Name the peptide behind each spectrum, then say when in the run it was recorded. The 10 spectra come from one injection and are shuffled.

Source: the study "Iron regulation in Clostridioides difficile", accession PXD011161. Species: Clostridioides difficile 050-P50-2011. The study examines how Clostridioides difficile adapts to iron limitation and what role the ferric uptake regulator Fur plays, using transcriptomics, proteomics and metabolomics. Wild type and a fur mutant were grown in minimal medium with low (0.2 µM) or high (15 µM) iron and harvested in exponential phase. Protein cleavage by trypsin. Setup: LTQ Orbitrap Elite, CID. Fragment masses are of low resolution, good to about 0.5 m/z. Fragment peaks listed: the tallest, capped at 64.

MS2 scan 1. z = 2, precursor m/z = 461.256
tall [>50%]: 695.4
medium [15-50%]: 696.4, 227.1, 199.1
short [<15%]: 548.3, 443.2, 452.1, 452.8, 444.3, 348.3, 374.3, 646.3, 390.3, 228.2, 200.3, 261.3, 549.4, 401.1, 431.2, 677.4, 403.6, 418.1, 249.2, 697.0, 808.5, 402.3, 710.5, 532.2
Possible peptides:
#1 LIFSAENK: secure, 99%
Annotation: 695.4 [y6], 696.4 [y6 iso1], 227.1 [b2], 199.1 [a2], 548.3 [y5], 443.2 [y4-H2O or b4-H2O], 452.1 [p-H2O 2+], 348.3 [y6 2+], 374.3 [b3], 390.3 [y3], 549.4 [y5 iso1]
Retention time: 40.3 min

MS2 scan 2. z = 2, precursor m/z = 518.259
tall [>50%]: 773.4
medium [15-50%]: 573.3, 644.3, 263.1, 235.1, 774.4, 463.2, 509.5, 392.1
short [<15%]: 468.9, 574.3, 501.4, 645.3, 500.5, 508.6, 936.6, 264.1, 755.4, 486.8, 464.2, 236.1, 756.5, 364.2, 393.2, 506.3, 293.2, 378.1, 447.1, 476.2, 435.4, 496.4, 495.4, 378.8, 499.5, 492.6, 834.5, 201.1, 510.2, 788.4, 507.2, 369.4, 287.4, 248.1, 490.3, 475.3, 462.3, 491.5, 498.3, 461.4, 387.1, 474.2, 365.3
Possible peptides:
#1 VYEAPNNTK: secure, 99%
Annotation: 773.4 [y7], 573.3 [y5], 644.3 [y6], 263.1 [b2], 235.1 [a2], 774.4 [y7 iso1], 463.2 [b4], 509.5 [p-H2O 2+], 392.1 [b3], 468.9 [y8 2+], 574.3 [y5 iso1], 645.3 [y6 iso1], 936.6 [y8], 755.4 [y7-H2O], 464.2 [b4 iso1], 364.2 [a3], 393.2 [b3 iso1]
Retention time: 16.9 min

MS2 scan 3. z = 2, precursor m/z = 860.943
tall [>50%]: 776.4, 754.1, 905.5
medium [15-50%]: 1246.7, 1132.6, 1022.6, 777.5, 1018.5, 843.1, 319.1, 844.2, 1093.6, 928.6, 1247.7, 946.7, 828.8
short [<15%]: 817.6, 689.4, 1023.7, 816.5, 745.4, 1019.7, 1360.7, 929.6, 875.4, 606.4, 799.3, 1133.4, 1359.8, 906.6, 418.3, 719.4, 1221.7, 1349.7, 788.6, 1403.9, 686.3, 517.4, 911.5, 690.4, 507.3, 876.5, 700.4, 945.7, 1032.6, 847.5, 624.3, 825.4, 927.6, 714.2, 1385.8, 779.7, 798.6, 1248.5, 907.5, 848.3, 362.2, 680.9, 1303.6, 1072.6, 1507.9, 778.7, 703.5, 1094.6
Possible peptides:
#1 TLFLNNLESGDVVGDK: secure, 99%
Annotation: 776.4 [y8], 754.1 [y14 2+], 905.5 [y9], 1246.7 [y12], 1132.6 [y11], 777.5 [y8 iso1], 1018.5 [y10], 319.1 [y3], 1247.7 [y12 iso1], 689.4 [y7], 816.5 [b7], 1019.7 [y10 iso1], 1133.4 [y11 iso1], 1359.8 [y13], 906.6 [y9 iso1], 418.3 [y4], 788.6 [a7], 686.3 [b6-NH3], 517.4 [y5], 945.7 [b8], 1032.6 [b9], 927.6 [b8-H2O], 1385.8 [b13-NH3], 798.6 [b7-H2O], 362.2 [b3], 1303.6 [b12], 1072.6 [b10-NH3], 703.5 [b6]
Retention time: 67.0 min

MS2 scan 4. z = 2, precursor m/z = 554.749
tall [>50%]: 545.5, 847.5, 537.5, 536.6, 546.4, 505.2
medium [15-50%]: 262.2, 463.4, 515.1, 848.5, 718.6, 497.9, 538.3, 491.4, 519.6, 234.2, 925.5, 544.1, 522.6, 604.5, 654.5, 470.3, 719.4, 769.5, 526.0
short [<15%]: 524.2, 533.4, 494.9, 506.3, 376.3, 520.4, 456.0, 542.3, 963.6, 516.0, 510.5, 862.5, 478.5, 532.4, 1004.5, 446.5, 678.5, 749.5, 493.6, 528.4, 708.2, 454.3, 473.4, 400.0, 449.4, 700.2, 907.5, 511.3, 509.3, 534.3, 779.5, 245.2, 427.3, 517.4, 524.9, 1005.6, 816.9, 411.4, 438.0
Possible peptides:
#1 NFENVEDNK: secure, 99%
Annotation: 545.5 [p-H2O 2+], 847.5 [y7], 505.2 [y4], 262.2 [b2], 718.6 [y6], 497.9 [y8 2+], 234.2 [a2], 604.5 [y5 or b5], 719.4 [y6 iso1], 506.3 [y4 iso1], 376.3 [y3], 245.2 [b2-NH3]
Retention time: 27.8 min

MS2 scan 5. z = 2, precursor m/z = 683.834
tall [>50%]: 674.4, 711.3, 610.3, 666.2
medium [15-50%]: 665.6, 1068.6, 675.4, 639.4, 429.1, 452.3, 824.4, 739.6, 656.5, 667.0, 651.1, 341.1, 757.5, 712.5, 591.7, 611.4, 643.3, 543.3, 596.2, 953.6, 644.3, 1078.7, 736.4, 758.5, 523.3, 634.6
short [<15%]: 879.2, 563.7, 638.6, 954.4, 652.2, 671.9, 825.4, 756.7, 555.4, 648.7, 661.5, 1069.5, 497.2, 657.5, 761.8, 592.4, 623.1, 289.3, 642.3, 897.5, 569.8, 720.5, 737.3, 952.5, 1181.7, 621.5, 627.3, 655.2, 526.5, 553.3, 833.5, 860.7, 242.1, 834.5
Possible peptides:
#1 ANIDELTSAYNR: secure, 99%
Annotation: 674.4 [p-H2O 2+], 711.3 [y6], 610.3 [y5], 1068.6 [y9], 639.4 [b6-NH3 or y11-H2O 2+], 452.3 [y3], 824.4 [y7], 656.5 [b6], 757.5 [b7], 712.5 [y6 iso1], 611.4 [y5 iso1], 543.3 [b5], 953.6 [y8], 1078.7 [b10], 523.3 [y4], 825.4 [y7 iso1], 1069.5 [y9 iso1], 657.5 [b6 iso1], 289.3 [y2], 897.5 [b9-H2O], 1181.7 [y10]
Retention time: 48.8 min

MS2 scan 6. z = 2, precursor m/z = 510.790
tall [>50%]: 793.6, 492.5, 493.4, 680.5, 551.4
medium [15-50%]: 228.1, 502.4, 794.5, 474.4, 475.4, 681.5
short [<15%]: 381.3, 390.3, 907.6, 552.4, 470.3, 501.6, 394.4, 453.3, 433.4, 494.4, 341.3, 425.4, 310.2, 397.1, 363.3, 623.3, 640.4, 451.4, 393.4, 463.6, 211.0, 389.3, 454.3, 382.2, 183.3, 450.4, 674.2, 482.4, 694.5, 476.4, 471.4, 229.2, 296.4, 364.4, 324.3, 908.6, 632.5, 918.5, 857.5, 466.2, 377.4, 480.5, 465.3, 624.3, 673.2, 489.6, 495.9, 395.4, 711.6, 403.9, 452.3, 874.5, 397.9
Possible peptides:
#1 LNIEGIAYK: secure, 99%
Annotation: 793.6 [y7], 680.5 [y6], 551.4 [y5], 228.1 [b2], 794.5 [y7 iso1], 681.5 [y6 iso1], 381.3 [y3], 907.6 [y8], 552.4 [y5 iso1], 470.3 [b4], 453.3 [b4-NH3], 494.4 [y4], 341.3 [b3], 310.2 [y2], 363.3 [y3-H2O], 640.4 [b6], 382.2 [y3 iso1], 694.5 [b7-NH3], 471.4 [b4 iso1], 324.3 [b3-NH3], 908.6 [y8 iso1], 857.5 [b8-NH3], 711.6 [b7], 874.5 [b8]
Retention time: 50.7 min

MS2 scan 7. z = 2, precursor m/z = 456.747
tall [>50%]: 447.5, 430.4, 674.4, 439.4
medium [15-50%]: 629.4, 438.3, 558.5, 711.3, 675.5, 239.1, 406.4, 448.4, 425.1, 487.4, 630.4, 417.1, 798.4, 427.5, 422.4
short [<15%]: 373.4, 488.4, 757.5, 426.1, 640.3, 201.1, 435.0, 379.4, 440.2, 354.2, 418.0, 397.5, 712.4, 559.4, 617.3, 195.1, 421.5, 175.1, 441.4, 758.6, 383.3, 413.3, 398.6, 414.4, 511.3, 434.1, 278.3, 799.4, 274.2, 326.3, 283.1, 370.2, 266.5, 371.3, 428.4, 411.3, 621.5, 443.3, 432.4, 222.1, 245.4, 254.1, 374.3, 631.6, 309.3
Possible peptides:
#1 THGEILSR: secure, 98%
Annotation: 447.5 [p-H2O 2+], 674.4 [y6], 675.5 [y6 iso1], 239.1 [b2], 406.4 [y7 2+], 425.1 [b4], 617.3 [y5], 175.1 [y1], 278.3 [b3-H2O], 309.3 [y5 2+]
Retention time: 19.2 min

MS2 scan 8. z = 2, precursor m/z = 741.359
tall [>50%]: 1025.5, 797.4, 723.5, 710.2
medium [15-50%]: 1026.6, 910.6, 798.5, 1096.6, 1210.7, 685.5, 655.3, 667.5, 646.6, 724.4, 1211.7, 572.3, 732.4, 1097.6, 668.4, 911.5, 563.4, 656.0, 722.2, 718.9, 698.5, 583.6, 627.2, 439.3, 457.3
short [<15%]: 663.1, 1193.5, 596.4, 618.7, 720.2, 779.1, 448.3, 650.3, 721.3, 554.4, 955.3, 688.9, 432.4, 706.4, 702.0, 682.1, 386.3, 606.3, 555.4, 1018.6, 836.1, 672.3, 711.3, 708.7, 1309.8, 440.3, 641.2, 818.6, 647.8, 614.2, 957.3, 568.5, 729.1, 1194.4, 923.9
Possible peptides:
#1 ATVNADLSFDTAEK: secure, 99%
Annotation: 1025.5 [y9], 797.4 [y7], 710.2 [y6], 1026.6 [y9 iso1], 910.6 [y8], 798.5 [y7 iso1], 1096.6 [y10], 1210.7 [y11], 685.5 [b7], 655.3 [y12 2+], 667.5 [b7-H2O], 1211.7 [y11 iso1], 572.3 [b6], 732.4 [p-H2O 2+], 1097.6 [y10 iso1], 911.5 [y8 iso1], 563.4 [y5], 439.3 [b5-H2O], 457.3 [b5], 448.3 [y4], 554.4 [b6-H2O], 386.3 [b4], 711.3 [y6 iso1], 1309.8 [y12]
Retention time: 48.1 min

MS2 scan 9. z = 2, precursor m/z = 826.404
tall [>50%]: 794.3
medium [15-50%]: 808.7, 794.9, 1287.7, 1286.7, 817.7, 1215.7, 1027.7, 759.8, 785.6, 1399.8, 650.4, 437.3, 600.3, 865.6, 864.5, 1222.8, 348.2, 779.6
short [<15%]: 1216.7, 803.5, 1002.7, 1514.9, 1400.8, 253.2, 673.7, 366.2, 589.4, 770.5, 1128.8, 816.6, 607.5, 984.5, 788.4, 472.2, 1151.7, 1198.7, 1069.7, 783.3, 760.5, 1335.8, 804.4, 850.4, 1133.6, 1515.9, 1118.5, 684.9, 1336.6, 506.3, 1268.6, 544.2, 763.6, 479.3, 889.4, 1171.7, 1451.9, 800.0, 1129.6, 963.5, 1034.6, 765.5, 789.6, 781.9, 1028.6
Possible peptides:
#1 HDIASTYTIASM(ox)TPK: secure, 99%
Annotation: 1286.7 [y12], 817.7 [p-H2O 2+], 1215.7 [y11], 1027.7 [y9], 1399.8 [y13], 650.4 [y6], 437.3 [b4], 864.5 [y8], 348.2 [b3-H2O], 1216.7 [y11 iso1], 1002.7 [b9], 1514.9 [y14], 1400.8 [y13 iso1], 253.2 [b2], 366.2 [b3], 770.5 [b7-H2O], 1128.8 [y10], 607.5 [b6-H2O], 984.5 [b9-H2O], 788.4 [b7], 1198.7 [y11-NH3], 760.5 [a7], 1515.9 [y14 iso1], 506.3 [b5-H2O], 763.6 [y7], 889.4 [b8], 789.6 [b7 iso1], 1028.6 [y9 iso1]
Retention time: 41.3 min

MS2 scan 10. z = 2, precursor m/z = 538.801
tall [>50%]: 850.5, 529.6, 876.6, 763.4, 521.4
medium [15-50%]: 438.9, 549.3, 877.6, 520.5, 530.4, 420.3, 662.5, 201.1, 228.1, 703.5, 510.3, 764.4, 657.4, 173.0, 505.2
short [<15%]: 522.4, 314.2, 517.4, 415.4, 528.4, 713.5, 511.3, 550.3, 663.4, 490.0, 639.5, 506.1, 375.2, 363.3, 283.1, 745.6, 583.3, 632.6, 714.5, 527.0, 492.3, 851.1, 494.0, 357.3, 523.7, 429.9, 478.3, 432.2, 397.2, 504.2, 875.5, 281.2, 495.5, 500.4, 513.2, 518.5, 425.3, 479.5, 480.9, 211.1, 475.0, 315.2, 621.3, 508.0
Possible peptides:
#1 TVITLEGTSR: secure, 99%
Annotation: 529.6 [p-H2O 2+], 876.6 [y8], 763.4 [y7], 438.9 [y8 2+], 549.3 [y5], 877.6 [y8 iso1], 420.3 [y4], 662.5 [y6], 201.1 [b2], 510.3 [b5-H2O], 764.4 [y7 iso1], 657.4 [b6], 173.0 [a2], 314.2 [b3], 415.4 [b4], 528.4 [b5], 550.3 [y5 iso1], 663.4 [y6 iso1], 639.5 [b6-H2O], 363.3 [y3], 714.5 [b7], 397.2 [b4-H2O]
Retention time: 39.2 min